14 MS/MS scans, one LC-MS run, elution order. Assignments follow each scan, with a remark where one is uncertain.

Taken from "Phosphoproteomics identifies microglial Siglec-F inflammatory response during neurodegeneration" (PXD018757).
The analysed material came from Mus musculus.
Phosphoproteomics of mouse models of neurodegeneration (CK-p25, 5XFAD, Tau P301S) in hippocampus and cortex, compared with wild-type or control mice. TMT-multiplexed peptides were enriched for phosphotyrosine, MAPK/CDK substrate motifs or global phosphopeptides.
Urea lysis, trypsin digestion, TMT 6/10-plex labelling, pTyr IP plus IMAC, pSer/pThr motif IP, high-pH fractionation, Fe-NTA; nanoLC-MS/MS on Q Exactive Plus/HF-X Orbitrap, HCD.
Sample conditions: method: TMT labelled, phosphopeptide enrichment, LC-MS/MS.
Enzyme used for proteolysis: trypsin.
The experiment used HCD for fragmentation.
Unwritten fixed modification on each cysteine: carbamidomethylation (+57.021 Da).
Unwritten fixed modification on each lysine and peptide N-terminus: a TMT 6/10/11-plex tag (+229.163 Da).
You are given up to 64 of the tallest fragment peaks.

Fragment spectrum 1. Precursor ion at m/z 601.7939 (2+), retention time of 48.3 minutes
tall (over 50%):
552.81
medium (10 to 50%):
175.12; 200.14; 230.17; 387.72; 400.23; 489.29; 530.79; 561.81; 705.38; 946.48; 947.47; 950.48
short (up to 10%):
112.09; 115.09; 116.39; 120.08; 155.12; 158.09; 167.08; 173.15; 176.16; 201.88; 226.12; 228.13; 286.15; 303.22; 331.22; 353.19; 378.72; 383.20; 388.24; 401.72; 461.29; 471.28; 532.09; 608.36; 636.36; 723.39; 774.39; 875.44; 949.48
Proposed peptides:
* TGTFS(+79.97)PQR: 0.99
Marked peaks: 175.12 (y1), 400.23 (y3), 331.22 (b1), 388.24 (b2), 489.29 (b3), 636.36 (b4), 158.09 (y1-NH3), 286.15 (y2-NH3), 383.20 (y3-NH3), 774.39 (y7-H3PO4), 471.28 (b3-H2O), 705.38 (b5-H3PO4), 303.22 (a1), 461.29 (a3), 608.36 (a4), 552.81 (parent-H3PO4^2), 226.12 (int(PQ)), 112.09 (imm R-NH3), 120.08 (imm F), 230.17 (tag ion)

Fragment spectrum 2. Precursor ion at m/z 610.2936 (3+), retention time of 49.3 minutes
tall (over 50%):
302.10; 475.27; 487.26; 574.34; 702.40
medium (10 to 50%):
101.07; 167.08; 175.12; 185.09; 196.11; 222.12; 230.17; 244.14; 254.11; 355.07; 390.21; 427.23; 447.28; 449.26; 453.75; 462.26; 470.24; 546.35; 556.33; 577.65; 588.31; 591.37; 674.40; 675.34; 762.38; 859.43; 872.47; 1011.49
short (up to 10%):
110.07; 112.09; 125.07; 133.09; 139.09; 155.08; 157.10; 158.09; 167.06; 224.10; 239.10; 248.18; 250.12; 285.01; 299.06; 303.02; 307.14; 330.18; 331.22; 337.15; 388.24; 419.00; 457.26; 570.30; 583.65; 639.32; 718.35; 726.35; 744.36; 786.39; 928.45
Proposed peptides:
* TGSVQTS(+79.97)PSSTPGTGR: 0.95
* TGSVQT(+79.97)SPSSTPGTGR: 0.05
Marked peaks, taking the likeliest candidate: 175.12 (y1), 390.21 (y4), 487.26 (y5), 244.14 (y5^2), 588.31 (y6), 675.34 (y7), 762.38 (y8), 859.43 (y9), 331.22 (b1), 388.24 (b2), 475.27 (b3), 574.34 (b4), 702.40 (b5), 158.09 (y1-NH3), 470.24 (y5-NH3), 570.30 (y6-H2O), 744.36 (y8-H2O), 928.45 (y10-H3PO4), 457.26 (b3-H2O), 556.33 (b4-H2O), 872.47 (b7-H3PO4), 447.28 (a3), 546.35 (a4), 674.40 (a5), 155.08 (int(PG)), 157.10 (int(PS-CO)), 167.08 (int(PS-H2O)), 185.09 (int(PS)), 101.07 (imm Q), 112.09 (imm R-NH3), 230.17 (tag ion)

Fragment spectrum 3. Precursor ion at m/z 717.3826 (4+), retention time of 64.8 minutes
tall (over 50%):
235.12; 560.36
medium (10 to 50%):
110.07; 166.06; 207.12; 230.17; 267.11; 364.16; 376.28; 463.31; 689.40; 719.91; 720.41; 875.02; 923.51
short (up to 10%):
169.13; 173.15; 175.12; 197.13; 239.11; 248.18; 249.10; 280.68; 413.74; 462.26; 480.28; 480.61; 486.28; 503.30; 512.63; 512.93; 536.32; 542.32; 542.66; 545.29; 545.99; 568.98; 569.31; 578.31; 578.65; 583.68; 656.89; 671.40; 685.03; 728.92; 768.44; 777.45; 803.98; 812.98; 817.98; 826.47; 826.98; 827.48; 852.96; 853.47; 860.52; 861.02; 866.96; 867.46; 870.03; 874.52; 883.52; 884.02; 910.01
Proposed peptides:
* VRANSKS(+79.97)EGS(+79.97)PVLPHEPSK: 0.45
* VRANS(+79.97)KSEGS(+79.97)PVLPHEPSK: 0.45
Marked peaks, taking the likeliest candidate: 376.28 (y1), 463.31 (y2), 560.36 (y3), 280.68 (y3^2), 689.40 (y4), 826.47 (y5), 413.74 (y5^2), 923.51 (y6), 462.26 (y6^2), 671.40 (y4-H2O), 656.89 (b8-H3PO4^2), 866.96 (b12-H3PO4^2), 364.16 (int(PHE)), 110.07 (imm H), 230.17 (tag ion), 867.46 (b12-H3PO4^2+i)

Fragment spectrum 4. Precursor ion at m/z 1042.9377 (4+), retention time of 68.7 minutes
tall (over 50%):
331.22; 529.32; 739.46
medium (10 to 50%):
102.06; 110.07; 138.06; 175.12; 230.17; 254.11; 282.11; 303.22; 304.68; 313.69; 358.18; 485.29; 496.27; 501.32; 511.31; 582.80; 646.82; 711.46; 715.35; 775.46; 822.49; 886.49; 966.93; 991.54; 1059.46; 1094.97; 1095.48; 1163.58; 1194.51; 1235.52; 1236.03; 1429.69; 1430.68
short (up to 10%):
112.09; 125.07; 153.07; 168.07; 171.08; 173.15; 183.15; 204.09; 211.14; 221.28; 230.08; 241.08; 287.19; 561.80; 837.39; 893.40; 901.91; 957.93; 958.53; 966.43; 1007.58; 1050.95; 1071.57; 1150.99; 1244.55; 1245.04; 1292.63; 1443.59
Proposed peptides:
* TPTPLM(+15.99)ANDS(+79.97)TETS(+79.97)EAGEEEEDHEGDSENKER: 0.35
* TPTPLM(+15.99)ANDS(+79.97)TET(+79.97)SEAGEEEEDHEGDSENKER: 0.20
* TPTPLM(+15.99)ANDST(+79.97)ETS(+79.97)EAGEEEEDHEGDSENKER: 0.15
* TPTPLM(+15.99)ANDS(+79.97)T(+79.97)ETSEAGEEEEDHEGDSENKER: 0.10
Marked peaks, taking the likeliest candidate: 175.12 (y1), 775.46 (y4), 991.54 (y6), 496.27 (y6^2), 1163.58 (y8), 1292.63 (y9), 646.82 (y9^2), 1429.69 (y10), 715.35 (y10^2), 837.39 (y12^2), 901.91 (y13^2), 966.43 (y14^2), 1059.46 (y16^2), 1094.97 (y17^2), 331.22 (b1), 529.32 (b3), 739.46 (b5), 886.49 (b6), 1071.57 (b8), 893.40 (y13-NH3^2), 957.93 (y14-NH3^2), 1050.95 (y16-NH3^2), 1150.99 (y18-NH3^2), 1244.55 (y20-H3PO4^2), 511.31 (b3-H2O), 822.49 (b6-CH4SO), 1007.58 (b8-CH4SO), 303.22 (a1), 501.32 (a3), 711.46 (a5), 183.15 (int(PL-CO)), 211.14 (int(PL)), 230.08 (int(ND)), 358.18 (int(PLM(+15.99))), 102.06 (imm E), 110.07 (imm H), 112.09 (imm R-NH3), 230.17 (tag ion), 966.93 (y14^2+i), 1095.48 (y17^2+i), 1245.04 (y20-H3PO4^2+i), 1430.68 (y10+i)

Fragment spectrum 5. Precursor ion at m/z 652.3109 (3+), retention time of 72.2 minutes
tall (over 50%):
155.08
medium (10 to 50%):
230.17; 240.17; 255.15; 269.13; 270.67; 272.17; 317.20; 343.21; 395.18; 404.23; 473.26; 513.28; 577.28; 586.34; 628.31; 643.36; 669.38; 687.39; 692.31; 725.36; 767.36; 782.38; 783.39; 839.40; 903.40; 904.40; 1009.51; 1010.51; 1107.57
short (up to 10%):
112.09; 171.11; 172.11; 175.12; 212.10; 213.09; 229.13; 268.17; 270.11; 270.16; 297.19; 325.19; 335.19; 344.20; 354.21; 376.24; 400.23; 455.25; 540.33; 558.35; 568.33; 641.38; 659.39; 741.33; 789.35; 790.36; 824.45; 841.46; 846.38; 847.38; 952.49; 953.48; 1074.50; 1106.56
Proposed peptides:
* SSS(+79.97)LTPGLGGPDSM(+15.99)APR: 0.90
* SSSLT(+79.97)PGLGGPDSM(+15.99)APR: 0.10
Marked peaks, taking the likeliest candidate: 175.12 (y1), 272.17 (y2), 343.21 (y3), 172.11 (y3^2), 577.28 (y5), 692.31 (y6), 789.35 (y7), 395.18 (y7^2), 846.38 (y8), 903.40 (y9), 317.20 (b1), 404.23 (b2), 255.15 (y2-NH3), 513.28 (y5-CH4SO), 628.31 (y6-CH4SO), 725.36 (y7-CH4SO), 782.38 (y8-CH4SO), 839.40 (y9-CH4SO), 952.49 (y10-CH4SO), 1009.51 (y11-CH4SO), 1106.56 (y12-CH4SO), 473.26 (b3-H3PO4), 586.34 (b4-H3PO4), 687.39 (b5-H3PO4), 767.36 (b5-H2O), 841.46 (b7-H3PO4), 376.24 (a2), 212.10 (int(GGP)), 268.17 (int(PGL)), 270.11 (int(GPD)), 325.19 (int(PGLG)), 112.09 (imm R-NH3), 230.17 (tag ion), 847.38 (y8+i), 904.40 (y9+i), 953.48 (y10-CH4SO+i), 1010.51 (y11-CH4SO+i)

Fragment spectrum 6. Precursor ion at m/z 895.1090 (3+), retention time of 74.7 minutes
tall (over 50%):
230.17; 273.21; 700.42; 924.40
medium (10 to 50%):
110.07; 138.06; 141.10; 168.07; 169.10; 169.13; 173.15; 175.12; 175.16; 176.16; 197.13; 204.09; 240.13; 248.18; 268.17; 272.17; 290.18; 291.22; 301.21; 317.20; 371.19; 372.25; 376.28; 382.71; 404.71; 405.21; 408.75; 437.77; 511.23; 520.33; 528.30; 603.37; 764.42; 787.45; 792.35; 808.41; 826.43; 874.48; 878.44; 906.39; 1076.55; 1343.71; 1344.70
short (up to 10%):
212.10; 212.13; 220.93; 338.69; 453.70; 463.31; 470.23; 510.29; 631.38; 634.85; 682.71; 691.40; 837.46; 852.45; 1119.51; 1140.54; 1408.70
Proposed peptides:
* AASS(+79.97)PSNPAALPVASDSSPM(+15.99)GSK: 0.75
* AAS(+79.97)SPSNPAALPVASDSSPM(+15.99)GSK: 0.10
Marked peaks, taking the likeliest candidate: 376.28 (y1), 463.31 (y2), 520.33 (y3), 764.42 (y5), 382.71 (y5^2), 1140.54 (y9), 301.21 (b1), 372.25 (b2), 924.40 (b7), 603.37 (y4-CH4SO), 700.42 (y5-CH4SO), 787.45 (y6-CH4SO), 874.48 (y7-CH4SO), 1076.55 (y9-CH4SO), 1343.71 (y12-CH4SO), 528.30 (b4-H3PO4), 792.35 (b6-H2O), 826.43 (b7-H3PO4), 906.39 (b7-H2O), 273.21 (a1), 240.13 (int(PAA)), 268.17 (int(PVA)), 470.23 (int(PVASD)), 230.17 (tag ion)

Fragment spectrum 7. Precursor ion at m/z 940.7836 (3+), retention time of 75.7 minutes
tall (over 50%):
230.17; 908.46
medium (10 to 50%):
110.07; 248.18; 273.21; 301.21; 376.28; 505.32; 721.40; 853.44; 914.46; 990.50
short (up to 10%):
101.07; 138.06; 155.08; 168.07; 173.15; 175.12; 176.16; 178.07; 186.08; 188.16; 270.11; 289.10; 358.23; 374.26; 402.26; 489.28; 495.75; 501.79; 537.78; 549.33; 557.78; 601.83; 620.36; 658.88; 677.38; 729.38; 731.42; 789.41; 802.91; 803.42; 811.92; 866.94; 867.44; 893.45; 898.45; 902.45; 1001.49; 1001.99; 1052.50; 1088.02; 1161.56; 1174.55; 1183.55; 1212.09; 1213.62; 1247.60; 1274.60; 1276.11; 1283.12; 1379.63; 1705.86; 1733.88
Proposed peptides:
* ATFAGGS(+79.97)RDGVITCQPGDSEEK: 0.90
* ATFAGGSRDGVIT(+79.97)CQPGDSEEK: 0.10
Marked peaks, taking the likeliest candidate: 376.28 (y1), 505.32 (y2), 721.40 (y4), 893.45 (y6), 990.50 (y7), 495.75 (y7^2), 1379.63 (y10), 301.21 (b1), 402.26 (b2), 549.33 (b3), 620.36 (b4), 677.38 (b5), 537.78 (b9-H3PO4^2), 802.91 (b14-H3PO4^2), 866.94 (b15-H3PO4^2), 1001.49 (b18-H3PO4^2), 273.21 (a1), 374.26 (a2), 270.11 (int(PGD)), 101.07 (imm Q), 230.17 (tag ion), 803.42 (b14-H3PO4^2+i)

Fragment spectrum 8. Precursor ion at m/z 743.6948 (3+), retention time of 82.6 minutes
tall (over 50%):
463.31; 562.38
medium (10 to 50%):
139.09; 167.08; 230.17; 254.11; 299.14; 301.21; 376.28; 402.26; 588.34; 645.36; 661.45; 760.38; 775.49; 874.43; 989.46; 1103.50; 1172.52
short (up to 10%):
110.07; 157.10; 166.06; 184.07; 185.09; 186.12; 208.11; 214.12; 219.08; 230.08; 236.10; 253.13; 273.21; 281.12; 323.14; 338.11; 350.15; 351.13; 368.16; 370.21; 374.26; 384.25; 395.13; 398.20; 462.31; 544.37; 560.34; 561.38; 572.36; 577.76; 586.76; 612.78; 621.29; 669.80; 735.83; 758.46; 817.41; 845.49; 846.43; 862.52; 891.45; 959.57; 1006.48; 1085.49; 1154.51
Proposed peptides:
* ATWGDGGDNS(+79.97)PSNVVSK: 0.99
Marked peaks: 376.28 (y1), 463.31 (y2), 562.38 (y3), 661.45 (y4), 775.49 (y5), 862.52 (y6), 959.57 (y7), 301.21 (b1), 402.26 (b2), 588.34 (b3), 645.36 (b4), 760.38 (b5), 817.41 (b6), 874.43 (b7), 989.46 (b8), 1103.50 (b9), 544.37 (y3-H2O), 758.46 (y5-NH3), 845.49 (y6-NH3), 384.25 (b2-H2O), 1085.49 (b9-H2O), 1172.52 (b10-H3PO4), 273.21 (a1), 374.26 (a2), 560.34 (a3), 846.43 (a7), 157.10 (int(PS-CO)), 167.08 (int(PS-H2O)), 185.09 (int(PS)), 186.12 (int(NV-CO)), 214.12 (int(NV)), 230.08 (int(DN)), 281.12 (int(PSN-H2O)), 299.14 (int(PSN)), 398.20 (int(PSNV)), 230.17 (tag ion)

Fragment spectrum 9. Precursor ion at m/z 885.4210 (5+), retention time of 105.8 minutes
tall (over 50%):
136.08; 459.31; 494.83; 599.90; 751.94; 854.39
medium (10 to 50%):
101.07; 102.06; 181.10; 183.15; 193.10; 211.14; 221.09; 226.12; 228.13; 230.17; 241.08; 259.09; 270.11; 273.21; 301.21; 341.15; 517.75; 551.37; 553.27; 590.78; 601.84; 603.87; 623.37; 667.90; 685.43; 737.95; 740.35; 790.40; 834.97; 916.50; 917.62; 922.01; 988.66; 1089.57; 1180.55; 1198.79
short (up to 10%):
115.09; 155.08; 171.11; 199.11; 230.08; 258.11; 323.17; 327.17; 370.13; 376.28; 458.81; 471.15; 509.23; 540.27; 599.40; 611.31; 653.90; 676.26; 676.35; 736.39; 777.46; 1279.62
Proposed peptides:
* YM(+15.99)AENPTAGVVQEEEEDNLEYDS(+79.97)DGNPIAPSKK: 0.90
Marked peaks: 376.28 (y1), 917.62 (y4), 459.31 (y4^2), 988.66 (y5), 494.83 (y5^2), 551.37 (y6^2), 1198.79 (y7), 599.90 (y7^2), 685.43 (y9^2), 540.27 (b2), 611.31 (b3), 740.35 (b4), 854.39 (b5), 1180.55 (b9), 1279.62 (b10), 777.46 (y11-H3PO4^2), 834.97 (y12-H3PO4^2), 916.50 (y13-H3PO4^2), 676.35 (b4-CH4SO), 790.40 (b5-CH4SO), 171.11 (int(PT-CO)), 181.10 (int(PT-H2O)), 183.15 (int(PI-CO)), 199.11 (int(PT)), 211.14 (int(PI)), 228.13 (int(VQ)), 230.08 (int(DN)), 241.08 (int(EE-H2O)), 258.11 (int(QE)), 259.09 (int(EE)), 327.17 (int(PTAG)), 341.15 (int(ENP)), 101.07 (imm Q), 102.06 (imm E), 136.08 (imm Y), 230.17 (tag ion)

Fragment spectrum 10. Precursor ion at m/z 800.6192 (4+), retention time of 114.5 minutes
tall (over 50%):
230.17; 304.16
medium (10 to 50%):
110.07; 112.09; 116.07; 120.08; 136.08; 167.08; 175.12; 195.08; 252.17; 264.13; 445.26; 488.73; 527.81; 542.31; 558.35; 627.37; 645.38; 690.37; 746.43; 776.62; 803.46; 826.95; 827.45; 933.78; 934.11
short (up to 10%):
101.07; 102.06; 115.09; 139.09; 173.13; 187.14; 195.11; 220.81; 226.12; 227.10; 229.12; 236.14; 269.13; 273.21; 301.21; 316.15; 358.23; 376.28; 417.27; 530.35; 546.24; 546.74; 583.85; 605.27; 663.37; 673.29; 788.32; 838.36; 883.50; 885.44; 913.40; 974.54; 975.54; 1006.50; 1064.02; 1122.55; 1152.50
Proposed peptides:
* AGSISTLDS(+79.97)LDFARYSDDGNRETDER: 0.40
* AGSISTLDSLDFARY(+79.97)SDDGNRETDER: 0.25
* AGSISTLDSLDFARYS(+79.97)DDGNRETDER: 0.25
Marked peaks, taking the likeliest candidate: 175.12 (y1), 304.16 (y2), 488.73 (y8^2), 546.24 (y9^2), 301.21 (b1), 358.23 (b2), 445.26 (b3), 558.35 (b4), 645.38 (b5), 746.43 (b6), 974.54 (b8), 627.37 (b5-H2O), 273.21 (a1), 417.27 (a3), 530.35 (a4), 102.06 (imm E), 112.09 (imm R-NH3), 120.08 (imm F), 136.08 (imm Y), 230.17 (tag ion), 546.74 (y9^2+i), 975.54 (b8+i)

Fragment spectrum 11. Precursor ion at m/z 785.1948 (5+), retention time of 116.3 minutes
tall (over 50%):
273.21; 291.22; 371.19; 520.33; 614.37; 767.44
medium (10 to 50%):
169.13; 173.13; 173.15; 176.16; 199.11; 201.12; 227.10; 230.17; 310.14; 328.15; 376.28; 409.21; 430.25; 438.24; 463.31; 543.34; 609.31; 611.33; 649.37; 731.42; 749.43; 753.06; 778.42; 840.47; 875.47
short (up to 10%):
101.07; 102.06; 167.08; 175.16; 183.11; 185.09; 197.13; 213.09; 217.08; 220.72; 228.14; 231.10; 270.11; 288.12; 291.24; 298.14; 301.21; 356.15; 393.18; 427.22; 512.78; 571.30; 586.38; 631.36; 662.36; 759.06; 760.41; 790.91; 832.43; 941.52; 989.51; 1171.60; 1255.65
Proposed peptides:
* AELAPETTET(+79.97)PVETPETVQATDLSLNPEEGSK: 0.40
* AELAPETTETPVET(+79.97)PETVQATDLSLNPEEGSK: 0.20
* AELAPETT(+79.97)ETPVETPETVQATDLSLNPEEGSK: 0.15
* AELAPETTETPVETPETVQATDLS(+79.97)LNPEEGSK: 0.05
Marked peaks, taking the likeliest candidate: 376.28 (y1), 463.31 (y2), 520.33 (y3), 649.37 (y4), 778.42 (y5), 875.47 (y6), 438.24 (y6^2), 989.51 (y7), 301.21 (b1), 430.25 (b2), 543.34 (b3), 614.37 (b4), 840.47 (b6), 941.52 (b7), 1171.60 (b9), 631.36 (y4-H2O), 760.41 (y5-H2O), 273.21 (a1), 586.38 (a4), 270.11 (int(ATD-H2O)), 288.12 (int(ATD)), 298.14 (int(APE)), 310.14 (int(PET-H2O)), 328.15 (int(PET)), 356.15 (int(PEE)), 427.22 (int(PVET)), 101.07 (imm Q), 102.06 (imm E), 230.17 (tag ion)

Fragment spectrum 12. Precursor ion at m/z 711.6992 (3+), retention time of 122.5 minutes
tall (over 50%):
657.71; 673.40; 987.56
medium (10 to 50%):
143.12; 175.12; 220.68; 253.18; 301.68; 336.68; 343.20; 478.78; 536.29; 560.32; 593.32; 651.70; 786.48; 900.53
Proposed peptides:
* RFS(+79.97)M(+15.99)EGISNILQSGIR: 0.90
Marked peaks: 175.12 (y1), 560.32 (y5), 673.40 (y6), 786.48 (y7), 900.53 (y8), 987.56 (y9), 301.68 (b3-H3PO4^2)

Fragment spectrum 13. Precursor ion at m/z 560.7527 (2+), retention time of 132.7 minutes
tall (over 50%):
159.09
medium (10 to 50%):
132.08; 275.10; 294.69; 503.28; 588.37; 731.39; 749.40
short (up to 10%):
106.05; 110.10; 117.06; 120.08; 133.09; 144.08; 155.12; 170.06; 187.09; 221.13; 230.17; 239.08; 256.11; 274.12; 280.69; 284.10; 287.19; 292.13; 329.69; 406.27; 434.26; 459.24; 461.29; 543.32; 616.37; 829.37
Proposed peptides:
* GFS(+79.97)LDWS: 0.99
Marked peaks: 106.05 (y1), 292.13 (y2), 287.19 (b1), 434.26 (b2), 829.37 (b5), 274.12 (y2-H2O), 503.28 (b3-H3PO4), 616.37 (b4-H3PO4), 731.39 (b5-H3PO4), 406.27 (a2), 120.08 (imm F), 159.09 (imm W), 230.17 (tag ion)

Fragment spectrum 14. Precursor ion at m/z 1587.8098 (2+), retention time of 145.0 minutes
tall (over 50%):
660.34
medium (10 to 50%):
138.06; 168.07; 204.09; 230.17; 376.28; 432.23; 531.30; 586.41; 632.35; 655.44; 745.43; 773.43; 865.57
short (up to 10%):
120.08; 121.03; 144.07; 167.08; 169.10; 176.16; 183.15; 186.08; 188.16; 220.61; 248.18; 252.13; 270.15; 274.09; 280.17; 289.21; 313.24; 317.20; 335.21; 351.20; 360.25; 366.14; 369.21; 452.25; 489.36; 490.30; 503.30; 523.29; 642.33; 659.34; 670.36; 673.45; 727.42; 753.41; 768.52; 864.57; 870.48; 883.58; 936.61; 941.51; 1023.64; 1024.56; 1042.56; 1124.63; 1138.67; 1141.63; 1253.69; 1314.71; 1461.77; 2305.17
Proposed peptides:
* SDVEIPATVTAFSFEDDSAPLS(+79.97)PLK: 0.98
Marked peaks: 376.28 (y1), 489.36 (y2), 586.41 (y3), 753.41 (y4), 317.20 (b1), 432.23 (b2), 531.30 (b3), 660.34 (b4), 773.43 (b5), 870.48 (b6), 941.51 (b7), 1042.56 (b8), 1141.63 (b9), 655.44 (y4-H3PO4), 768.52 (y5-H3PO4), 865.57 (y6-H3PO4), 936.61 (y7-H3PO4), 1023.64 (y8-H3PO4), 1138.67 (y9-H3PO4), 1253.69 (y10-H3PO4), 642.33 (b4-H2O), 1024.56 (b8-H2O), 289.21 (a1), 503.30 (a3), 632.35 (a4), 745.43 (a5), 169.10 (int(PA)), 252.13 (int(PAT-H2O)), 270.15 (int(PAT)), 369.21 (int(PATV)), 120.08 (imm F), 230.17 (tag ion)